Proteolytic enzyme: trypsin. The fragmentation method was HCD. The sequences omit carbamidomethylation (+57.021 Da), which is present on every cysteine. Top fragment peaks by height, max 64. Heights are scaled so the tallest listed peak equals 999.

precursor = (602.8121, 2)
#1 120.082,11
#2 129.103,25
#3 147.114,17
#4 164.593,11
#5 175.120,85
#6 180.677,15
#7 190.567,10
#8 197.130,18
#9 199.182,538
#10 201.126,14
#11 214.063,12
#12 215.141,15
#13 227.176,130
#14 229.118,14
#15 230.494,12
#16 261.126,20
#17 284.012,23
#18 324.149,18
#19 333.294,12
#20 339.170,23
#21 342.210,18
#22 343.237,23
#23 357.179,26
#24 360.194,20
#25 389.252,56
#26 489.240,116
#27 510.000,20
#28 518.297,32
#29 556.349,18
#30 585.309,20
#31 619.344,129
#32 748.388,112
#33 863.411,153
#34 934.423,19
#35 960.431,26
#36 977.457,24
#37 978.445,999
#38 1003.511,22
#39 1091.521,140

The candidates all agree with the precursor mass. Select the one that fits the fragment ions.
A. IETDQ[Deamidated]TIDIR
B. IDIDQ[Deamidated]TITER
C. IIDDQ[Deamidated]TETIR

Option C. Matched b and y fragment ions: 2 for A, 7 for B and 9 for C.

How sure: 0.99
Fragment matches:
| m/z | ion |
|---|---|
| 175.120 | y1 |
| 197.130 | int. TI-H2O |
| 199.182 | a2 |
| 201.126 | int. ID-CO |
| 215.141 | int. TI |
| 227.176 | b2 |
| 229.118 | int. ID |
| 342.210 | b3 |
| 389.252 | y3 |
| 518.297 | y4 |
| 619.344 | y5 |
| 748.388 | y6 |
| 863.411 | y7 |
| 960.431 | y8-H2O |
| 978.445 | y8 |
| 1091.521 | y9 |